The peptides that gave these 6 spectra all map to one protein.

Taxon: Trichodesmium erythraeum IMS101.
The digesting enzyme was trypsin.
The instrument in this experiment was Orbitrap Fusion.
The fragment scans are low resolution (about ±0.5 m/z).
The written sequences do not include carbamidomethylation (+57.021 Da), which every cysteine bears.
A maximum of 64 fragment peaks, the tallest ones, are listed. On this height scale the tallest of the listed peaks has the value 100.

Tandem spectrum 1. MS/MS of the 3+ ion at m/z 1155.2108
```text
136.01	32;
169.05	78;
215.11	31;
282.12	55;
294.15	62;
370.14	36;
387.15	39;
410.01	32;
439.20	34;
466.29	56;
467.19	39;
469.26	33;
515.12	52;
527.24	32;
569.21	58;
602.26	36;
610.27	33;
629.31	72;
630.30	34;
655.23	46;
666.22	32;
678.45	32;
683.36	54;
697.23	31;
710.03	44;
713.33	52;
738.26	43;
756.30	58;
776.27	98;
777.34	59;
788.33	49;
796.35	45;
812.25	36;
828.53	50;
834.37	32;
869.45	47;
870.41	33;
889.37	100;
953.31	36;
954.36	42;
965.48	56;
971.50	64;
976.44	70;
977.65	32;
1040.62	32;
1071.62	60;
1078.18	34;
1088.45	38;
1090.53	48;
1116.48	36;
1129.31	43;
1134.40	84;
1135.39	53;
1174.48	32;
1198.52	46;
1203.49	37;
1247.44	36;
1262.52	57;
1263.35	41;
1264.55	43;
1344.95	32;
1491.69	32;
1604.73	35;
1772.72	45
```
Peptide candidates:
1. M[Oxidation]LEHQTNTYQQNSTPALSAENLSIFYGDFK: 99%
Interpreted peaks: 889.37: y(7) | 776.27: y(6) | 1134.40: b(9) | 629.31: y(5) | 976.44: y(8) | 971.50: b(8) or y(18)-H2O++ | 294.15: y(2) | 777.34: y(6) iso1 | 756.30: b(6) | 1262.52: b(10) | 466.29: y(4) | 1135.39: b(9) iso1 | 655.23: b(5) | 796.35: b(13)++ | 738.26: b(6)-H2O | 1263.35: b(10) iso1 | 1203.49: y(10) | 1247.44: y(22)++ | 1116.48: b(9)-H2O | 630.30: y(5) iso1 | 527.24: b(4) | 1344.95: b(24)++ | 136.01: immonium Y

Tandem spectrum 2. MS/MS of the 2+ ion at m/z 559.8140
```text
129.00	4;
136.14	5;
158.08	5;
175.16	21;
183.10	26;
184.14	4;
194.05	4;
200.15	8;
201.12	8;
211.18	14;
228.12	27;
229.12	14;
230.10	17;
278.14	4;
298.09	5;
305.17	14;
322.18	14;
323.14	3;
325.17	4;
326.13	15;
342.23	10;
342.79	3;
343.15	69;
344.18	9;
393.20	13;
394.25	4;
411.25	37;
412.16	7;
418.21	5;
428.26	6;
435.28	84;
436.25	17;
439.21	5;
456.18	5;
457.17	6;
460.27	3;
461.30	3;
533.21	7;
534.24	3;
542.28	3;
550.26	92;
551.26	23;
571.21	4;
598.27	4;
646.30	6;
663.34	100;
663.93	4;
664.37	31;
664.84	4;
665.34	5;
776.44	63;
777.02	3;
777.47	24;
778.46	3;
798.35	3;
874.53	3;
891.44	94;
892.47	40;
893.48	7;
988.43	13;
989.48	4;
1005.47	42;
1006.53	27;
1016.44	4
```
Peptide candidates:
1. LNDLIDIFR: 99%
Interpreted peaks: 663.34: y(5) | 891.44: y(7) | 550.26: y(4) | 435.28: y(3) | 343.15: b(3) | 776.44: y(6) | 1005.47: y(8) | 892.47: y(7) iso1 | 228.12: b(2) | 1006.53: y(8) iso1 | 175.16: y(1) | 436.25: y(3) iso1 | 326.13: b(3)-NH3 | 211.18: b(2)-NH3 | 305.17: y(2)-NH3 | 322.18: y(2) | 988.43: y(8)-NH3 | 200.15: a(2) | 533.21: y(4)-NH3 | 428.26: a(4) | 646.30: y(5)-NH3 | 418.21: y(3)-NH3 | 456.18: b(4) | 439.21: b(4)-NH3 | 158.08: y(1)-NH3 | 325.17: b(3)-H2O | 989.48: y(8)-NH3 iso1 | 874.53: y(7)-NH3 | 534.24: y(4)-NH3 iso1

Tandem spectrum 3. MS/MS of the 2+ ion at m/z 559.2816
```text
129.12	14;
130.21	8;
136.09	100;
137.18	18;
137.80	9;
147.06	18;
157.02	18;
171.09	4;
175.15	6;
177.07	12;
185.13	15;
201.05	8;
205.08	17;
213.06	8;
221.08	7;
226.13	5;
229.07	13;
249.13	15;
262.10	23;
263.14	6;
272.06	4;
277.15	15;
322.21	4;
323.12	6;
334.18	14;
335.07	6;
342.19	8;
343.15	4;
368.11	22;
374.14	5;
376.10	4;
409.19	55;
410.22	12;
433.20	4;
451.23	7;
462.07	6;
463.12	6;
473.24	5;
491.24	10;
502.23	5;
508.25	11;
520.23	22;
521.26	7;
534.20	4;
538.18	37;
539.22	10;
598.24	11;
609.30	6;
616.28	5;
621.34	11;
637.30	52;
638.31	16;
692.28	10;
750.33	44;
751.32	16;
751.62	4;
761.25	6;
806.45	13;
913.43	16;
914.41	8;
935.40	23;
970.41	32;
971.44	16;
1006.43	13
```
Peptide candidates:
1. FGYLVEFDK: 99%
Interpreted peaks: 136.09: immonium Y | 409.19: y(3) | 637.30: y(5) | 750.33: y(6) | 538.18: y(4) | 970.41: y(8) | 262.10: y(2) | 520.23: y(4)-H2O | 368.11: b(3) | 147.06: y(1) | 205.08: b(2) | 638.31: y(5) iso1 | 913.43: y(7) | 751.32: y(6) iso1 | 971.44: b(8) | 129.12: y(1)-H2O | 177.07: a(2) | 410.22: y(3) iso1 | 539.22: y(4) iso1 | 914.41: y(7) iso1

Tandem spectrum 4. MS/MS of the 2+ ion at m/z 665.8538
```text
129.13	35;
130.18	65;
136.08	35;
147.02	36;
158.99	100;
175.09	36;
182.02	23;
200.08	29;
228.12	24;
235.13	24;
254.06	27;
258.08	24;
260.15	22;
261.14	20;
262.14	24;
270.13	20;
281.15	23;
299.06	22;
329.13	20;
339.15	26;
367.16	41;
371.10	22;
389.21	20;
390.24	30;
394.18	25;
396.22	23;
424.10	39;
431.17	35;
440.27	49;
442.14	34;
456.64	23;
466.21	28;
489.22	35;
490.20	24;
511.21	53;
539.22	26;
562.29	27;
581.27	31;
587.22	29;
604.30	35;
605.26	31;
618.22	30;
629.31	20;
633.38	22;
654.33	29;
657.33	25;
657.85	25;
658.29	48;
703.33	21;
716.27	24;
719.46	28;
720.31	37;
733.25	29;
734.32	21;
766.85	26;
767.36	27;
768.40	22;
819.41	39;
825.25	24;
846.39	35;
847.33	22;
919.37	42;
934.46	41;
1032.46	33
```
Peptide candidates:
1. QAVLWDEVKDK: 99%
Interpreted peaks: 158.99: immonium W | 919.37: y(7) | 367.16: y(6)++ | 147.02: y(1) | 129.13: y(1)-H2O | 489.22: y(4) | 1032.46: y(8) | 581.27: b(5)-NH3 | 618.22: y(5) | 390.24: y(3) | 200.08: b(2) | 733.25: y(6) | 394.18: b(4)-H2O | 262.14: y(2) | 825.25: b(7)-NH3 | 716.27: y(6)-NH3 | 281.15: b(3)-H2O | 182.02: b(2)-H2O | 299.06: b(3)

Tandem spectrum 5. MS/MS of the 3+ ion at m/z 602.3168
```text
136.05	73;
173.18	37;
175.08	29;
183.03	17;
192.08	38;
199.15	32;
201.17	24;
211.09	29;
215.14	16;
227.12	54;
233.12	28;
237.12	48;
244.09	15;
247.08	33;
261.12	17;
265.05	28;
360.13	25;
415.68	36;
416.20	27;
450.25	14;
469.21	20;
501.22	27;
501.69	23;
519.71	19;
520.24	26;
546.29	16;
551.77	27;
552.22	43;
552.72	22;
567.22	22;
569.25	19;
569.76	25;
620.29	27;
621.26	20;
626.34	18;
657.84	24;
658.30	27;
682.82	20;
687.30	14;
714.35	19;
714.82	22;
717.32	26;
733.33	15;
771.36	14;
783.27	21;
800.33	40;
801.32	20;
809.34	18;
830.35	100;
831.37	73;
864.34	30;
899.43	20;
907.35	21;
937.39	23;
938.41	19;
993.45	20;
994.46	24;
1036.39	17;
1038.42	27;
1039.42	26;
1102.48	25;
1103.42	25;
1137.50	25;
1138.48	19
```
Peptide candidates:
1. YTIIIVTHNM[Oxidation]QQATR: 99%
Interpreted peaks: 136.05: immonium Y | 237.12: a(2) | 552.22: y(9)++ | 247.08: b(2)-H2O | 864.34: y(7) | 175.08: y(1) | 265.05: b(2) | 658.30: y(11)++ | 501.22: y(8)++ | 1102.48: y(9) | 360.13: b(3)-H2O | 714.82: y(12)++ | 733.33: y(6)-NH3 | 771.36: y(13)++

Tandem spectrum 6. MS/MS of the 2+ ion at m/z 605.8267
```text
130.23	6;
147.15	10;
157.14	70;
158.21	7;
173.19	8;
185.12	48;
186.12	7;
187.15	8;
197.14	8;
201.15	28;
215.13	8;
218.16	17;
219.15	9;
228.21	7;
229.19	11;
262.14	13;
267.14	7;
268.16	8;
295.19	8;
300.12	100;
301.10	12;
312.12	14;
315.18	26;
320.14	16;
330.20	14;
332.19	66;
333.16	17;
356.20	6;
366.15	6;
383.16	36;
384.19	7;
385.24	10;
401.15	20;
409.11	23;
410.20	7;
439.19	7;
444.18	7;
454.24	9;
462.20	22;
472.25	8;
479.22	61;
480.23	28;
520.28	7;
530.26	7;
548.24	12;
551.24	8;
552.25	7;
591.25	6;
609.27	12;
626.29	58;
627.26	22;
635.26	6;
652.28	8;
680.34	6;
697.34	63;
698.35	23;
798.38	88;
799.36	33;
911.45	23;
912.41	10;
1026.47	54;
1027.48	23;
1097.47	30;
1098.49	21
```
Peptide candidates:
1. IADLTAFFNAK: 99%
Interpreted peaks: 300.12: b(3) | 798.38: y(7) | 157.14: a(2) | 332.19: y(3) | 697.34: y(6) | 479.22: y(4) | 626.29: y(5) | 1026.47: y(9) | 185.12: b(2) | 799.36: y(7) iso1 | 1097.47: y(10) | 201.15: y(2)-NH3 | 315.18: y(3)-NH3 | 1027.48: y(9) iso1 | 698.35: y(6) iso1 | 911.45: y(8) | 627.26: y(5) iso1 | 462.20: y(4)-NH3 | 1098.49: y(10) iso1 | 218.16: y(2) | 609.27: y(5)-NH3 | 147.15: y(1) | 912.41: y(8) iso1 | 385.24: a(4) | 680.34: y(6)-NH3

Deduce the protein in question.
Phosphate import ATP-binding protein PstB (pstB, Q10YP7).

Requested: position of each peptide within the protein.
MLEHQTNTYQQNSTPALSAENLSIFYGDFK (1-30), LNDLIDIFR (65-73), QAVLWDEVKDK (143-153), YTIIIVTHNMQQATR (210-224), IADLTAFFNAK (225-235), FGYLVEFDK (243-251).

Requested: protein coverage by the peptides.
85 of its 273 residues (31%).